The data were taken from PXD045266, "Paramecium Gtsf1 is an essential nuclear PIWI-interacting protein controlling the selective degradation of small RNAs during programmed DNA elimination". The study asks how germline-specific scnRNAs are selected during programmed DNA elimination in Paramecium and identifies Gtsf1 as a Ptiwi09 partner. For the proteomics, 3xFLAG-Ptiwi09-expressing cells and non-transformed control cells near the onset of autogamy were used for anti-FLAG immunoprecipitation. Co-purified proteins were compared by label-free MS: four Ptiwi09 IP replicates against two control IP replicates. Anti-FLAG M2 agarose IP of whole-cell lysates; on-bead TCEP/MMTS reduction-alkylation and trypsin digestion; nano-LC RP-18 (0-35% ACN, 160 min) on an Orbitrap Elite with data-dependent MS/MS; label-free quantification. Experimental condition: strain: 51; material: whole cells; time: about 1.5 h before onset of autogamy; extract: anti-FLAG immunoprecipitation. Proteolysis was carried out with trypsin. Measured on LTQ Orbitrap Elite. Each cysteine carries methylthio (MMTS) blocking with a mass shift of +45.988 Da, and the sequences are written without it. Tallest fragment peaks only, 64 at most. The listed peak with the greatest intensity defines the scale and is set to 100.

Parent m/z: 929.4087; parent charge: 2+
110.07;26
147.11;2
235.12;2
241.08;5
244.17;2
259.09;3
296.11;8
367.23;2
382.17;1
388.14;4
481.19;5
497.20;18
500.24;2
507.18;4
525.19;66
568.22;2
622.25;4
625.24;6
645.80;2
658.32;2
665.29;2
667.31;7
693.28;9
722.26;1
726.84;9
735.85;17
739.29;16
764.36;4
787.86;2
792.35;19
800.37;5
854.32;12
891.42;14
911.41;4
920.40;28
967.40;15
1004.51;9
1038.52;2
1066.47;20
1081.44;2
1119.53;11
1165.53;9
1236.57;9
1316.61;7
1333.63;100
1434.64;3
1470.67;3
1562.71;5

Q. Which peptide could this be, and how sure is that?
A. [Acetyl]-SEEHPAVVIDNGSGQCK (prob. 99%)

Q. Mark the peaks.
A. y1 +K (147.11) | y2 +C (296.11) | y4 +GQ (481.19) | y5 +S (568.22) | y6 +G (625.24) | y7 +N (739.29) | y8 +D (854.32) | y9 +I (967.40) | y10 +V (1066.47) | y11 +V (1165.53) | y12 +A (1236.57) | y13 +P (1333.63) | y13^2+ (667.31) | y14 +H (1470.67) | y14^2+ (735.85) | y15^2+ +E (800.37) | b2 +[Acetyl]-SE (259.09) | b3 +E (388.14) | b4 +H (525.19) | b5 +P (622.25) | b6 +A (693.28) | b7 +V (792.35) | b8 +V (891.42) | b9 +I (1004.51) | b10 +D (1119.53) | b12^2+ +NG (645.80) | b14 +SG (1434.64) | b15 +Q (1562.71) | y7-17 (722.26) | y13-17 (1316.61) | y14-18^2+ (726.84) | b2-18 (241.08) | b4-18 (507.18) | a4 (497.20) | a6 (665.29) | a7 (764.36) | p-18^2+ (920.40) | int. HP (235.12) | int. PAVV (367.23) | H immonium (110.07)

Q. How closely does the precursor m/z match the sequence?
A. Calc. m/z 929.4089, error -0.2 ppm.

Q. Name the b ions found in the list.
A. b2, b3, b4, b5, b6, b7, b8, b9, b10, b12, b14 and b15.